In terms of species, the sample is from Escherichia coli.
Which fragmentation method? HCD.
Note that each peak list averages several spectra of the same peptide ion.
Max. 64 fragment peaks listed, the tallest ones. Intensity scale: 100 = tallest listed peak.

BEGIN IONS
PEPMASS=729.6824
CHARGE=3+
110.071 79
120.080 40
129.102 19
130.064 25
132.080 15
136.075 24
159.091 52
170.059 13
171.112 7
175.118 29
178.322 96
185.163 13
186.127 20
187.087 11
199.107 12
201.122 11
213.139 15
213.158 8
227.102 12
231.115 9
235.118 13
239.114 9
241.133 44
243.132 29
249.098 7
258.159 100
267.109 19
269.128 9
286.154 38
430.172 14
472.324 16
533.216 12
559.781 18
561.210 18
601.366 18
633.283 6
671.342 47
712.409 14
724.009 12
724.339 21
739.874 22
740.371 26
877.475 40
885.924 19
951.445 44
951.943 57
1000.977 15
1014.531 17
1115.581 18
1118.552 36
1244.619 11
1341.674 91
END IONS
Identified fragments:
175.118,y1
472.324,y4
601.366,y5
877.475,y7
1014.531,y8
1115.581,y9
1244.619,y10
1341.674,y11
671.342,y11(2+)
739.874,y12(2+)
885.924,y14(2+)
951.445,y15(2+)
1000.977,y16(2+)
286.154,b2
258.159,a2
724.009,p-NH3(3+)
199.107,int. PE-CO
227.102,int. PE
231.115,int. VM
235.118,int. HP
239.114,int. TH
243.132,int. EL
249.098,int. EH-H2O
267.109,int. EH
430.172,int. YEH
561.210,int. MYEH
110.071,imm. H
120.080,imm. F
136.075,imm. Y
159.091,imm. W
724.339,p-NH3(3+) M+1
740.371,y12(2+) M+1
951.943,y15(2+) M+1
Peptide call: WVMYEHPETHFEELALR
Conf.: 99%
Modifications: none | Formula: C101H143N25O28S | Monoisotopic mass: 2186.0255 Da | Matched intensity: 71% | Organism: Escherichia coli | Order not fixed by the main ion series: Y4-E5, F11-E12, L14-L16